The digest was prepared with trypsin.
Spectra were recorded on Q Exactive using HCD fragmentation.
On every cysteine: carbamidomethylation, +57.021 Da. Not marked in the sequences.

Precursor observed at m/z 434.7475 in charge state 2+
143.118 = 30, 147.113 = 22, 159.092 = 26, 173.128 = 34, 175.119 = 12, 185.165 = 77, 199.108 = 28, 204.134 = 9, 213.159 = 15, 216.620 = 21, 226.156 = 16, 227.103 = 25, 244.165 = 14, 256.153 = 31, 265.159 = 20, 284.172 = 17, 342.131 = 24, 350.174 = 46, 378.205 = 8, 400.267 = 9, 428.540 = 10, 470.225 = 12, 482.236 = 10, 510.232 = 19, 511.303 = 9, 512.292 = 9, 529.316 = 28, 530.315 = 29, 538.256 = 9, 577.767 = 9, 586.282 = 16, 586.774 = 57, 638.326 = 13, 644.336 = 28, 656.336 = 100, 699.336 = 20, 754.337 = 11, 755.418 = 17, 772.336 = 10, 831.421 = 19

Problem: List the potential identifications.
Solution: LVGSDLHK
Confidence: very high

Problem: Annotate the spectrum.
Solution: y6 656.336; a2 185.165; y1 147.113; y2 284.172; b2 213.159; y6-H2O 638.326; y7^2 378.205

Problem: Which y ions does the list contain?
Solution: y1, y2, y6 and y7.

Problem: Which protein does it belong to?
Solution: EMILIN-1 (EMILIN1, E1BLS8), residues 523 to 530.